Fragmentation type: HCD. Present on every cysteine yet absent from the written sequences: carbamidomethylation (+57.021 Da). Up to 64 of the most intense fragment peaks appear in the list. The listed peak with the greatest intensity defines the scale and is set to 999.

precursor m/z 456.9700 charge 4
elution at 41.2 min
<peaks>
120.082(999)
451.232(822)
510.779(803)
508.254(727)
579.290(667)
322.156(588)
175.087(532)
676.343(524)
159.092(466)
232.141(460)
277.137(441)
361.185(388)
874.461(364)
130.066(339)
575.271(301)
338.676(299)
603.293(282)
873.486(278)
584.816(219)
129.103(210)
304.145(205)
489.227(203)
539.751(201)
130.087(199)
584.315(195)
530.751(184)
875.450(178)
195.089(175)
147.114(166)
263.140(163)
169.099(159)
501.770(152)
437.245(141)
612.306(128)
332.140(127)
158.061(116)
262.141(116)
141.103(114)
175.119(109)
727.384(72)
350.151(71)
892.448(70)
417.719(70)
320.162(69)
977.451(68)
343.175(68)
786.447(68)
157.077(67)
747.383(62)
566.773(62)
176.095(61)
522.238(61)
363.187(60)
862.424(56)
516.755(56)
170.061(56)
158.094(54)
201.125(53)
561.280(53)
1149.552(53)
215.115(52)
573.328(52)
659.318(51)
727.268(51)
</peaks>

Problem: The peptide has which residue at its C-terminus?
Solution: The residue is arginine (R).

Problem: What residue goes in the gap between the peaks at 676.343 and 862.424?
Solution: Taking the difference yields 186.081, in agreement with tryptophan (W), residue mass 186.079.

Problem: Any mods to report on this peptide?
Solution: No, there is none to report.

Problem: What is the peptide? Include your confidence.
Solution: {"KRDEFWDTAPAFEGR": "90%"}

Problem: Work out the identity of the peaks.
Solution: 120.082: imm F, 141.103: internal AP-CO, 158.094: y1-NH3, 159.092: imm W, 169.099: internal AP, 175.119: y1, 215.115: y2-NH3, 232.141: y2, 338.676: b5 2+, 343.175: y3-H2O, 361.185: y3, 489.227: b7 2+, 508.254: y4, 530.751: b8-H2O 2+, 539.751: b8 2+, 561.280: y5-H2O, 575.271: b9 2+, 579.290: y5, 659.318: b11 2+, 676.343: b5, 747.383: y7, 862.424: b6, 977.451: b7

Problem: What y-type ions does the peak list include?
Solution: y1, y2, y3, y4, y5 and y7.

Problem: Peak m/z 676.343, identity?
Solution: m/z 676.343 = b5; the first 5 residues (KRDEF), charge 1+.

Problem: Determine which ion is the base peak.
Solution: The ion imm F accounts for m/z 120.082: the immonium ion of phenylalanine.